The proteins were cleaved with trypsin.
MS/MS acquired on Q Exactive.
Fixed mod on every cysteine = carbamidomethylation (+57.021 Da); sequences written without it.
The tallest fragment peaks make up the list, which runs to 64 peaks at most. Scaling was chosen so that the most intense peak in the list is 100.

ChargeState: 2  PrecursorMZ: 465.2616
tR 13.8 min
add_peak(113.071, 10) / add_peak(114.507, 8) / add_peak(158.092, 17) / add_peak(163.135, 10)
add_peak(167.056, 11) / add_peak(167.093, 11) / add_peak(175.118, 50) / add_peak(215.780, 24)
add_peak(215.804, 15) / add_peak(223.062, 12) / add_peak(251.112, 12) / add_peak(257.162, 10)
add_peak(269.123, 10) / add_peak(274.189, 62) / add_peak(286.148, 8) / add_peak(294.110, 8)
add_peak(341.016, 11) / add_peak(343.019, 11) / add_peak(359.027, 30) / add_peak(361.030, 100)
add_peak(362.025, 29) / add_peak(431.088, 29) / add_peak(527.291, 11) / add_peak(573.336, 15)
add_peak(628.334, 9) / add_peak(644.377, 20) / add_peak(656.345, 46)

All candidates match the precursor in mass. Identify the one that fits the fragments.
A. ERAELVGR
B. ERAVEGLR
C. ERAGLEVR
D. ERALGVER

C, peptide ERAGLEVR. Matched b and y ions: 4 for A, 4 for B, 7 for C and 5 for D.

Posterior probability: 0.99
Marked peaks: y(1)-NH3 at 158.092, y(1) at 175.118, y(2)-NH3 at 257.162, b(2)-NH3 at 269.123, y(2) at 274.189, b(2) at 286.148, b(5) at 527.291, y(5) at 573.336, y(6) at 644.377, b(6) at 656.345